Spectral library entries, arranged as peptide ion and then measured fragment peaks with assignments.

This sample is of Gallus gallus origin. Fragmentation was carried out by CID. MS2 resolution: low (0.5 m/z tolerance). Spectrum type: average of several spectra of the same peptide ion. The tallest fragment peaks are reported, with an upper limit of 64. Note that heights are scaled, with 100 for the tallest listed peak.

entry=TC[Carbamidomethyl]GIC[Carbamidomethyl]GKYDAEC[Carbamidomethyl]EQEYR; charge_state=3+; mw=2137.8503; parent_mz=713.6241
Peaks
227.00	2
262.00	6 b2
319.10	4 b3
338.20	10 y2
404.10	4
432.10	5 b4
433.40	2
442.80	7 y6^2
467.30	7 y3
528.30	4 b9^2
543.00	2
554.90	2
564.00	4
578.30	2
592.20	3 b5
595.30	12 y4
596.30	3 y4 M+1
614.40	3
619.20	4
619.90	2
628.20	7 b11^2
628.90	2
664.20	2
680.30	6
693.50	4
695.40	2
696.40	6
699.50	3
702.00	7
765.60	2
773.00	6 b13^2
774.50	11 y12^2
775.00	6
777.20	2
824.30	3
836.60	5
837.50	3
845.60	8 y13-H2O^2
846.50	5
854.60	53 y13^2
855.50	12
867.30	2
884.30	20 y6
885.30	7 y6 M+1
892.20	3
893.40	2
901.50	10 b15^2
902.40	5
911.10	9 y14^2
911.90	2
930.60	11 y15-H2O^2
931.60	4
939.60	100 y15^2
940.50	41
983.00	6 b16^2
984.10	3
1013.30	5 y7
1014.40	2 y7 M+1
1055.30	3 b9
1084.30	4
1085.40	2
1126.30	3
1255.30	5
1256.30	2
Confidence in the match: high, 99%

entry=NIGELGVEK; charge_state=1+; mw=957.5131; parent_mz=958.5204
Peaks
375.30	2
397.20	3
399.30	2
414.30	2
432.30	16 y4
433.40	2 y4 M+1
436.20	2
456.30	2
464.30	2
468.30	3
480.20	2
492.30	2
507.30	2
510.30	4
521.30	3
527.40	3
535.30	3
539.30	2
545.40	27 y5
546.40	4 y5 M+1
549.30	6
550.30	3
553.30	3
567.20	20
568.30	3
581.30	3
584.30	3
585.30	2
620.30	3
621.30	4
638.30	6
639.30	2
647.60	2
648.40	11
649.30	2
655.30	5
656.40	3
665.50	12 b7-H2O
666.40	33 b7-NH3
667.40	6 b7-NH3 M+1
674.40	4
678.40	2
682.30	3
683.40	13 b7
684.40	2 b7 M+1
696.40	4
713.40	2
731.40	31 y7
732.50	6 y7 M+1
767.30	3
777.30	7
794.50	8
795.40	23
796.40	5
812.30	10 b8
813.40	2 b8 M+1
844.50	9 y8
845.50	2 y8 M+1
854.50	2
923.50	11
924.50	4
940.70	22
941.50	100 precursor-NH3
942.50	27
Confidence in the match: high, 99%